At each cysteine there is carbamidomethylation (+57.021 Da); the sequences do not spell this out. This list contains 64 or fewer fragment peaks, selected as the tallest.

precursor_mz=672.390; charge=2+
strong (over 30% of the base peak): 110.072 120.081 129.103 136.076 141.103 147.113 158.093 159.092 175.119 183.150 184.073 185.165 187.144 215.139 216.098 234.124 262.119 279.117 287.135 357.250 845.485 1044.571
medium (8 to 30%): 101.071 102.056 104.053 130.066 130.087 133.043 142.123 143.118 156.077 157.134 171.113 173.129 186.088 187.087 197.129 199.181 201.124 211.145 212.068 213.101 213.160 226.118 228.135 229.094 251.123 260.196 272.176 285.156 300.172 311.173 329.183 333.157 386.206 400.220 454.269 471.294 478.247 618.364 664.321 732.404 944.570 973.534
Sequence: ITNAVLNFNPLK
P(correct): 0.99
Modified residues: none; Chemical formula: C62H102N16O17; Calculated mass: 1342.7609 Da; Intensity explained: 37%; Precursor neutral mass: 1342.765 Da; Order not fixed by the main ion series: I1-T2
Explained peaks: Imm-F at 120.08 | y7 at 845.49 | y3 at 357.25 | y1-H2O at 129.10 | a2 at 187.14 | y1 at 147.11 | b2 at 215.14 | internal TNA at 287.14 | b2-H2O at 197.13 | internal NAV at 285.16 | y1-NH3 at 130.09 | y6 at 732.40 | y4 at 471.29 | b3 at 329.18 | y2 at 260.20 | y4-NH3 at 454.27 | b3-H2O at 311.17 | y5 at 618.36 | internal TNAV at 386.21 | b4 at 400.22

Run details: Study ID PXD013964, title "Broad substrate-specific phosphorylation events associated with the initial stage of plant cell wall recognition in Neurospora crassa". The specimen is from Neurospora crassa. Sample details: strain: FGSC 2489; genotype: wild type; medium: Vogel's salts, pre-grown on 2% sucrose; treatment: D-galacturonic acid + L-rhamnose; dose: 1 mM each; time: 2 minute. Protein cleavage by trypsin. Spectra from Q Exactive.